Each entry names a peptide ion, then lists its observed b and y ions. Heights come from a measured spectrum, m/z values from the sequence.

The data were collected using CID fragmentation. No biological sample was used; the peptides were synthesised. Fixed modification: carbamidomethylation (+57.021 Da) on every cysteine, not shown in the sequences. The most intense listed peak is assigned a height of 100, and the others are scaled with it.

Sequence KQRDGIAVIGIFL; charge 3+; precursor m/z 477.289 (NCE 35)
	129.084 <1> b2++
	257.161 <1> b2
	264.648 <1> b4++
	279.170 <25> y2
	293.159 <1> b5++
	349.701 <1> b6++
	385.219 <1> b7++
	392.254 <1> y3
	413.262 <1> b3
	434.754 <5> b8++
	449.276 <40> y4
	491.296 <2> b9++
	519.806 <3> b10++
	528.289 <1> b4
	562.360 <1> y5
	576.348 <76> b11++
	585.310 <1> b5
	649.883 <100> b12++
	661.428 <1> y6
	698.394 <1> b6
	732.465 <1> y7
	769.432 <1> b7
	868.500 <1> b8
	902.571 <1> y9
	981.584 <1> b9

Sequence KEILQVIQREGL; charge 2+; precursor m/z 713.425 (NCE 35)
	258.145 <11> b2
	318.166 <2> y3
	356.224 <3> b6++
	358.208 <1> y6++
	371.229 <21> b3
	412.766 <1> b7++
	474.267 <57> y4
	484.313 <25> b4
	528.314 <2> y9++
	554.846 <37> b9++
	602.326 <71> y5
	612.372 <19> b5
	619.367 <100> b10++
	647.878 <59> b11++
	649.377 <5> y11++
	715.410 <3> y6
	814.478 <99> y7
	824.524 <34> b7
	942.537 <100> y8
	952.583 <25> b8
	1055.621 <69> y9
	1108.684 <5> b9
	1168.705 <49> y10
	1237.726 <1> b10
	1294.748 <1> b11
	1297.747 <37> y11

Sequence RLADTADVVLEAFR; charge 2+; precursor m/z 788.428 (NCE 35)
	270.192 <1> b2
	322.187 <1> y2
	341.230 <5> b3
	372.188 <1> b7++
	393.224 <17> y3
	417.248 <1> y7++
	421.722 <2> b8++
	456.257 <71> b4
	471.256 <2> b9++
	510.280 <1> y9++
	522.267 <2> y4
	527.798 <2> b10++
	557.304 <2> b5
	592.320 <1> b11++
	618.317 <2> y11++
	627.838 <1> b12++
	628.341 <3> b6
	635.351 <4> y5
	653.836 <5> y12++
	701.372 <1> b13++
	710.378 <1> y13++
	734.420 <5> y6
	743.368 <66> b7
	833.488 <83> y7
	842.437 <12> b8
	941.505 <18> b9
	948.515 <7> y8
	1019.552 <6> y9
	1054.589 <9> b10
	1120.600 <100> y10
	1183.632 <25> b11
	1235.627 <5> y11
	1254.669 <7> b12
	1306.664 <7> y12
	1401.737 <9> b13
	1419.748 <9> y13

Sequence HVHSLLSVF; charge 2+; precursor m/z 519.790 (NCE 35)
	166.086 <9> y1
	231.116 <1> b4++
	237.135 <1> b2
	265.155 <9> y2
	344.200 <10> b6++
	352.187 <6> y3
	374.194 <1> b3
	387.716 <27> b7++
	437.251 <100> b8++
	451.261 <1> y8++
	461.226 <2> b4
	465.271 <5> y4
	574.310 <5> b5
	578.355 <1> y5
	665.387 <1> y6
	687.394 <16> b6
	774.426 <13> b7
	802.446 <2> y7
	873.494 <8> b8
	901.514 <1> y8

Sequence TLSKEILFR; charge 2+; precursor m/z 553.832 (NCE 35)
	175.119 <3> y1
	215.139 <12> b2
	280.158 <1> b5++
	302.171 <4> b3
	322.187 <9> y2
	339.203 <1> y5++
	393.242 <1> b7++
	403.250 <11> y6++
	430.266 <3> b4
	435.271 <18> y3
	446.766 <100> y7++
	466.776 <1> b8++
	503.308 <10> y8++
	548.355 <28> y4
	559.309 <4> b5
	672.393 <7> b6
	677.398 <82> y5
	785.477 <7> b7
	805.493 <19> y6
	892.525 <85> y7
	932.545 <5> b8
	1005.609 <1> y8

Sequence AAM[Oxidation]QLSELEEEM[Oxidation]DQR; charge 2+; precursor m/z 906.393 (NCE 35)
	290.117 <2> b3
	303.178 <15> y2
	418.175 <18> b4
	418.204 <18> y3
	531.260 <33> b5
	533.229 <1> y8++
	565.240 <30> y4
	618.292 <9> b6
	641.267 <1> y10++
	694.282 <52> y5
	697.809 <1> y11++
	747.334 <23> b7
	761.838 <2> y12++
	823.325 <72> y6
	835.356 <37> y13++
	860.418 <52> b8
	870.874 <5> y14++
	952.368 <83> y7
	989.461 <44> b9
	1065.452 <62> y8
	1118.503 <35> b10
	1194.494 <30> y9
	1247.546 <22> b11
	1281.526 <100> y10
	1394.581 <30> b12
	1394.610 <30> y11
	1509.608 <14> b13
	1522.669 <9> y12
	1637.667 <13> b14

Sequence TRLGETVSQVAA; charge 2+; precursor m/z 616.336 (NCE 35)
	258.156 <3> b2
	260.160 <4> y3
	371.240 <2> b3
	379.214 <1> b7++
	388.219 <3> y4
	422.730 <1> b8++
	428.262 <2> b4
	475.251 <14> y5
	486.759 <15> b9++
	536.293 <89> b10++
	557.304 <35> b5
	565.812 <1> y11++
	571.812 <100> b11++
	574.320 <3> y6
	658.352 <3> b6
	675.367 <4> y7
	757.420 <27> b7
	804.410 <1> y8
	844.452 <6> b8
	861.431 <1> y9
	972.511 <19> b9
	974.515 <5> y10
	1071.579 <21> b10
	1142.616 <1> b11

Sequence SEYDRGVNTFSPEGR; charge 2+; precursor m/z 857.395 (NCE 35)
	361.183 <1> y3
	380.145 <1> b3
	397.196 <1> y7++
	404.185 <1> b7++
	454.217 <1> y8++
	458.236 <9> y4
	461.207 <1> b8++
	495.172 <1> b4
	532.262 <1> y10++
	545.268 <10> y5
	585.265 <1> b10++
	610.313 <100> y11++
	628.781 <1> b11++
	651.273 <9> b5
	667.826 <3> y12++
	677.307 <1> b12++
	692.336 <7> y6
	708.295 <2> b6
	749.358 <66> y13++
	770.339 <1> b14++
	793.384 <18> y7
	807.363 <6> b7
	907.427 <13> y8
	921.406 <5> b8
	1006.495 <5> y9
	1022.454 <3> b9
	1063.517 <28> y10
	1169.522 <10> b10
	1219.618 <1> y11
	1256.554 <19> b11
	1334.645 <1> y12
	1353.607 <1> b12
	1482.650 <29> b13
	1539.671 <5> b14

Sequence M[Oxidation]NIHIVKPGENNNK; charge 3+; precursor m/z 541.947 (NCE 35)
	188.103 <1> y3++
	245.124 <4> y4++
	256.618 <1> b4++
	261.156 <3> y2
	262.086 <10> b2
	309.646 <1> y5++
	313.160 <2> b5++
	338.156 <1> y6++
	362.694 <1> b6++
	375.170 <20> b3
	375.199 <20> y3
	386.683 <67> y7++
	426.742 <4> b7++
	450.730 <20> y8++
	475.268 <6> b8++
	489.242 <14> y4
	500.265 <18> y9++
	503.779 <10> b9++
	512.229 <20> b4
	556.807 <20> y10++
	568.300 <2> b10++
	618.284 <3> y5
	625.313 <100> b5
	625.322 <100> b11++
	625.336 <100> y11++
	675.306 <16> y6
	681.878 <32> y12++
	682.343 <32> b12++
	724.381 <37> b6
	738.900 <8> y13++
	739.364 <23> b13++
	772.358 <53> y7
	852.476 <14> b7
	900.453 <4> y8
	949.529 <1> b8
	999.522 <5> y9
	1112.606 <1> y10
	1135.593 <1> b10

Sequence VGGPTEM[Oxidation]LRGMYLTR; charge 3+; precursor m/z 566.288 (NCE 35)
	175.119 <1> y1
	195.129 <1> y3++
	214.119 <2> b3
	276.167 <1> y2
	311.171 <1> b4
	342.181 <1> y5++
	389.251 <1> y3
	412.219 <1> b5
	448.742 <3> y7++
	479.245 <2> b9++
	505.284 <5> y8++
	507.755 <1> b10++
	541.262 <3> b6
	552.314 <5> y4
	573.276 <1> b11++
	578.802 <6> y9++
	643.323 <9> y10++
	654.807 <2> b12++
	683.354 <2> y5
	688.297 <1> b7
	693.847 <10> y11++
	711.349 <2> b13++
	740.376 <3> y6
	742.373 <24> y12++
	761.873 <4> b14++
	770.884 <48> y13++
	799.395 <100> y14++
	896.477 <1> y7
	957.482 <1> b9
	1014.504 <1> b10
	1145.544 <1> b11
	1156.597 <1> y9
	1421.692 <1> b13

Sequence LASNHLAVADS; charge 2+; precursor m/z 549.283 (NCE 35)
	185.128 <3> b2
	221.077 <13> y2
	262.135 <1> b5++
	272.160 <1> b3
	292.114 <8> y3
	354.195 <1> b7++
	356.685 <1> y7++
	386.203 <1> b4
	391.182 <10> y4
	403.730 <11> b8++
	413.706 <1> y8++
	439.248 <7> b9++
	457.222 <2> y9++
	462.219 <2> y5
	492.741 <1> y10++
	496.762 <100> b10++
	523.262 <3> b5
	575.304 <1> y6
	636.346 <5> b6
	707.383 <27> b7
	712.362 <1> y7
	806.452 <47> b8
	826.405 <1> y8
	877.489 <40> b9
	913.437 <8> y9
	984.474 <1> y10
	992.516 <3> b10

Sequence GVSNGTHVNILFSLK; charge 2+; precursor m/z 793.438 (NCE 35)
	244.129 <1> b3
	260.197 <2> y2
	327.154 <1> b7++
	347.229 <17> y3
	358.172 <1> b4
	415.194 <2> b5
	467.292 <1> y8++
	490.251 <2> b10++
	494.297 <29> y4
	516.241 <2> b6
	535.821 <7> y9++
	546.793 <2> b11++
	586.345 <3> y10++
	607.381 <41> y5
	614.856 <12> y11++
	620.328 <1> b12++
	653.300 <16> b7
	663.844 <11> b13++
	671.878 <27> y12++
	715.394 <100> y13++
	720.386 <14> b14++
	720.465 <14> y6
	752.369 <37> b8
	764.928 <76> y14++
	834.508 <58> y7
	866.411 <8> b9
	933.577 <44> y8
	979.496 <32> b10
	1070.636 <76> y9
	1092.580 <40> b11
	1171.683 <14> y10
	1228.705 <22> y11
	1239.648 <37> b12
	1326.680 <10> b13
	1342.748 <5> y12
	1429.780 <5> y13
	1439.764 <13> b14

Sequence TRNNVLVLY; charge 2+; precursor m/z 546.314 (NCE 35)
	182.081 <10> y1
	258.156 <1> b2
	293.159 <1> b5++
	295.165 <43> y2
	349.701 <1> b6++
	372.199 <1> b3
	394.234 <7> y3
	399.235 <15> b7++
	455.777 <100> b8++
	486.242 <1> b4
	507.318 <8> y4
	585.310 <9> b5
	606.386 <1> y5
	698.394 <13> b6
	720.429 <1> y6
	797.463 <71> b7
	834.472 <1> y7
	910.547 <21> b8

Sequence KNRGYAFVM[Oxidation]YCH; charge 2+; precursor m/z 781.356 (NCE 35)
	243.145 <2> b2
	316.107 <24> y2
	345.688 <1> b6++
	399.246 <11> b3
	456.268 <3> b4
	468.756 <2> b8++
	472.194 <1> y7++
	479.171 <25> y3
	542.274 <7> b9++
	619.331 <27> b5
	623.805 <11> b10++
	626.206 <53> y4
	660.287 <11> y10++
	690.368 <57> b6
	703.821 <80> b11++
	717.308 <100> y11++
	725.275 <34> y5
	837.437 <47> b7
	872.343 <24> y6
	936.505 <100> b8
	943.380 <18> y7
	1083.540 <37> b9
	1106.443 <3> y8
	1163.465 <13> y9
	1246.604 <28> b10
	1319.566 <5> y10
	1406.634 <12> b11
	1433.609 <2> y11